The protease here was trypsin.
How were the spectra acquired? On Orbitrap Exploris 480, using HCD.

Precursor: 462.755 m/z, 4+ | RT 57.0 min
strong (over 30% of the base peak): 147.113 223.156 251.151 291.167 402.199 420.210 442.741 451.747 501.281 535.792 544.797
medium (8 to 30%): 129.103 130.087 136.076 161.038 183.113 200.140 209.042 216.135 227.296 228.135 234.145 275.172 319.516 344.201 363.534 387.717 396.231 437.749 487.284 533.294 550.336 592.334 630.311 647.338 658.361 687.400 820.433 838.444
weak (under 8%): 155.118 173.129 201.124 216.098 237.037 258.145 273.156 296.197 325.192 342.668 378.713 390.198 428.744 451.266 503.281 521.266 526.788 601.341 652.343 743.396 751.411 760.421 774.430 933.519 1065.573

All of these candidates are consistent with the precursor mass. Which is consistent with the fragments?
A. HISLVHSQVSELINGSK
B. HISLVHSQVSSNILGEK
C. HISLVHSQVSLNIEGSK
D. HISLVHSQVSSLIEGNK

C (HISLVHSQVSLNIEGSK). Tally of matched b and y ions: 16 for A, 14 for B, 20 for C and 14 for D.

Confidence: 0.99
Annotated peaks: 147.113 (y1 +K) | 234.145 (y2 +S) | 291.167 (y3 +G) | 420.210 (y4 +E) | 533.294 (y5 +I) | 647.338 (y6 +N) | 760.421 (y7 +L) | 251.151 (b2 +HI) | 451.266 (b4 +SL) | 550.336 (b5 +V) | 687.400 (b6 +H) | 344.201 (b6++) | 774.430 (b7 +S) | 387.717 (b7++) | 451.747 (b8++ +Q) | 501.281 (b9++ +V) | 544.797 (b10++ +S) | 363.534 (b10+++) | 601.341 (b11++ +L) | 658.361 (b12++ +N) | 129.103 (y1-H2O) | 130.087 (y1-NH3) | 216.135 (y2-H2O) | 273.156 (y3-H2O) | 402.199 (y4-H2O) | 258.145 (y5-H2O++) | 630.311 (y6-NH3) | 743.396 (y7-NH3) | 378.713 (b7-H2O++) | 442.741 (b8-H2O++) | 535.792 (b10-H2O++) | 592.334 (b11-H2O++) | 223.156 (a2) | 173.129 (internal IS-CO) | 183.113 (internal IS-H2O) | 200.140 (internal QV-CO) | 201.124 (internal IS) | 216.098 (internal SQ) | 228.135 (internal QV)